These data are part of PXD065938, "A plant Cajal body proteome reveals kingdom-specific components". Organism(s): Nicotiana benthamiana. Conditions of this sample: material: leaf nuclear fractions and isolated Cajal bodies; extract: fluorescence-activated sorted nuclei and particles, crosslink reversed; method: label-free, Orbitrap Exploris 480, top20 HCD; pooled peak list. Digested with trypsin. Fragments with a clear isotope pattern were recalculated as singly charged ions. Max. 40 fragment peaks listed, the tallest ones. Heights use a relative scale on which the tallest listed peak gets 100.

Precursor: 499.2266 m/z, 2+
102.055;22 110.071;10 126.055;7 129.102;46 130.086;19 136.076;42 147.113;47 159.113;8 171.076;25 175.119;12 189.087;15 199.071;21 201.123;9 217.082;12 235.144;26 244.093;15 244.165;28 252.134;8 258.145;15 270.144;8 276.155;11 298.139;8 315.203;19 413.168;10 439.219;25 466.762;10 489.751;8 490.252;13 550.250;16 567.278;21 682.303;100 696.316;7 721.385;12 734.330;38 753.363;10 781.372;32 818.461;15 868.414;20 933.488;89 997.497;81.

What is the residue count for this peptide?
8 residues in total.

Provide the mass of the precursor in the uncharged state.
Applying (m/z − 1.00728) × 2 yields 996.439 Da.

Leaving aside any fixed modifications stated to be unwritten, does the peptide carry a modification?
No modifications to list.

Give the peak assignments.
  147.113 y(1) +K
  276.155 y(2) +E
  439.219 y(3) +Y
  567.278 y(4) +Q
  682.303 y(5) +D
  781.372 y(6) +V
  217.082 b(2) +ES
  129.102 y(1)-H2O
  130.086 y(1)-NH3
  258.145 y(2)-H2O
  550.250 y(4)-NH3
  199.071 b(2)-H2O
  298.139 b(3)-H2O
  413.168 b(4)-H2O
  102.055 a(1)
  189.087 a(2)
  244.093 int(DQ)
  136.076 imm. Y

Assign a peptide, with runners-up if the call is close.
1. ESVDQYEK (prob. 0.99)

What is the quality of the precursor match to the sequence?
The expected m/z is 499.2273, making the error -1.4 ppm.

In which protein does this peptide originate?
Heterogeneous nuclear ribonucleoprotein R-like isoform X1 (LOC104231744, A0A1U7X9H0, Nicotiana sylvestris), residues 90 to 97; number of other genes with the same peptide: 2.